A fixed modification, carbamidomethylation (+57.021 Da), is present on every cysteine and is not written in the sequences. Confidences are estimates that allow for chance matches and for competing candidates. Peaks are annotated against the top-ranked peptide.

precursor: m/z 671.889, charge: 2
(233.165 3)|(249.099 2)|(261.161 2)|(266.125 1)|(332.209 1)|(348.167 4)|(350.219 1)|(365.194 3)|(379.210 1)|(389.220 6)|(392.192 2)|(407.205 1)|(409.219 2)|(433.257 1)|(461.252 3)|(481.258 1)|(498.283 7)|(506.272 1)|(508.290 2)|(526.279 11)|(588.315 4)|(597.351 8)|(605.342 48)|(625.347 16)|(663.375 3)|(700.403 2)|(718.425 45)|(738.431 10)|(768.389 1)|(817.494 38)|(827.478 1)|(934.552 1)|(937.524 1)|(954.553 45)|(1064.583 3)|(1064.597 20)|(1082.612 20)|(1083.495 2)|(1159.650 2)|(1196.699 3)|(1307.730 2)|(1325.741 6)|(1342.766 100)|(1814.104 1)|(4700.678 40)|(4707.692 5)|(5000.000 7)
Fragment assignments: 233.17 = a2, 261.16 = b2, 266.13 = int. QH, 350.22 = int. HVI, 365.19 = int. QHV, 379.21 = int. IQH, 389.22 = b3, 392.19 = y3-NH3, 409.22 = y3, 498.28 = a4, 508.29 = y4, 526.28 = b4, 588.32 = y5-NH3, 597.35 = a5, 605.34 = y5, 625.35 = b5, 663.38 = p-NH3 2+, 718.43 = y6, 738.43 = b6, 817.49 = y7, 934.55 = b8, 937.52 = y8-NH3, 954.55 = y8, 1064.60 = b9-NH3, 1082.61 = y9, 1342.77 = p
Candidates, best first:
#1 FIQHVIPVFSR, secure, 99%
Modified residues: none
Elemental formula: C65H99N17O14
Monoisotopic mass: 1341.7557 Da
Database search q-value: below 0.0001

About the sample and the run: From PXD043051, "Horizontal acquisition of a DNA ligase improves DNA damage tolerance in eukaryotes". Source species: Adineta vaga. Conditions of this sample: material: whole animal soluble protein extract. The proteins were cleaved with trypsin. Instrument of acquisition: timsTOF Pro.